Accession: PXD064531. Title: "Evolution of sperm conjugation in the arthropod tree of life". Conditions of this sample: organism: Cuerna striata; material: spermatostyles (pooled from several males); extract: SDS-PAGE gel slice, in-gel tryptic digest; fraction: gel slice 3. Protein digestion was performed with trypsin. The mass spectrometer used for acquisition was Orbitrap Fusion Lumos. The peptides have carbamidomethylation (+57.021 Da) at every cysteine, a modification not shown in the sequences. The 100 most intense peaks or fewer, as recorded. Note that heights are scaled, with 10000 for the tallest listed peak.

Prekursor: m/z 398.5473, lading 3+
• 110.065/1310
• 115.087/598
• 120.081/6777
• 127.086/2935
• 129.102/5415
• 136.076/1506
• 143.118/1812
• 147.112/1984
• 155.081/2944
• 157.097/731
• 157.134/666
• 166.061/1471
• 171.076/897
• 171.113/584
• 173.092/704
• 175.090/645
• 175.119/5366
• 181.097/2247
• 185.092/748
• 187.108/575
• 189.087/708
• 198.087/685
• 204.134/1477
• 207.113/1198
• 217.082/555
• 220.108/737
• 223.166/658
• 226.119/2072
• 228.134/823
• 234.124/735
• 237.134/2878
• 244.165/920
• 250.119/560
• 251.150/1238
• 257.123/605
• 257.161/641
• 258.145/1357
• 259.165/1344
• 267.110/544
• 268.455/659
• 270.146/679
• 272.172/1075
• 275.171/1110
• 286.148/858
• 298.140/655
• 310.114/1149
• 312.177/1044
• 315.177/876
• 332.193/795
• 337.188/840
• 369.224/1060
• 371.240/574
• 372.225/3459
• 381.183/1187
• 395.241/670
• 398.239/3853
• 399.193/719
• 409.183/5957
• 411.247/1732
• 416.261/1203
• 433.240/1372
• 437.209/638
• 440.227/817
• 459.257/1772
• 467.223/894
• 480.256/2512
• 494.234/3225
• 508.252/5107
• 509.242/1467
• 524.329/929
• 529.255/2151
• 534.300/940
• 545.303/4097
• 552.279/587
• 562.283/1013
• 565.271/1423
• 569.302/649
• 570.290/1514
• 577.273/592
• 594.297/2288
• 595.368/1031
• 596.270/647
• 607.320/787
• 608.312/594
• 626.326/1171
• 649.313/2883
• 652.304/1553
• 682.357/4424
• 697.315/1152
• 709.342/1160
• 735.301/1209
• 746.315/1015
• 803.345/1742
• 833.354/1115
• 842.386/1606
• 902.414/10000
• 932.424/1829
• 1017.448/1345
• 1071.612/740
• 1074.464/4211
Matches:
1. VHGDVVQSPQK (high)
Molecular formula: C51H84N16O17; Error: +0.0 ppm; Bonds covered: 8 of 10; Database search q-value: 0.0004; From protein: Aldehyde dehydrogenase domain-containing protein (g.20142, A0A1B6FCG2); Location: 153-163; Precursor neutral mass: 1192.620 Da; Order not fixed by the main ion series: V1-H2, G3-D4
Ion assignments:
409.183 → b4
129.102 → y1-H2O
508.252 → b5
372.225 → y3
237.134 → b2
480.256 → a5
147.112 → y1
459.257 → y4
570.290 → y5-NH3
258.145 → y2-NH3
110.065 → b2-H2O²⁺
275.171 → y2
607.320 → b6
569.302 → y5-H2O
257.161 → y2-H2O